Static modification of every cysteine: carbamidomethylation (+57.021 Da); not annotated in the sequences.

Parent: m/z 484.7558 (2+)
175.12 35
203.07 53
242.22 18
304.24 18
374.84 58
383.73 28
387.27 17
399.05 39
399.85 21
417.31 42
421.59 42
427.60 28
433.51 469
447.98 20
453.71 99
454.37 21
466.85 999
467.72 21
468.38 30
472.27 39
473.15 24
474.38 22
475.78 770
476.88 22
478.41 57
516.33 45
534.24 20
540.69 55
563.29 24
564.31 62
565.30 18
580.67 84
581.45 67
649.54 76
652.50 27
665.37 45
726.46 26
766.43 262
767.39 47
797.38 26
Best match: TTTTFIER - 50%; alternatively TTTTFLER - 50%
The sequence fits with Ile and with Leu.
Measured neutral mass: 967.497 Da
Assigned peaks (best match): 203.07 is b2 | 383.73 is y6(2+) | 387.27 is b4-H2O | 417.31 is y3 | 475.78 is prec-H2O(2+) | 534.24 is b5-H2O | 564.31 is y4 | 565.30 is y4 13C | 766.43 is y6 | 767.39 is y6 13C

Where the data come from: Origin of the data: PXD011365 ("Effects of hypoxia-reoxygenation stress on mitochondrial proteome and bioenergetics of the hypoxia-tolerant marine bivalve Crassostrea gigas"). This one is from Magallana gigas. Experimental condition: material: gill mitochondria; extract: phosphoprotein-enriched mitochondrial proteins. Cleavage enzyme: trypsin. Low-resolution MS/MS; allow 0.5 m/z on fragment masses.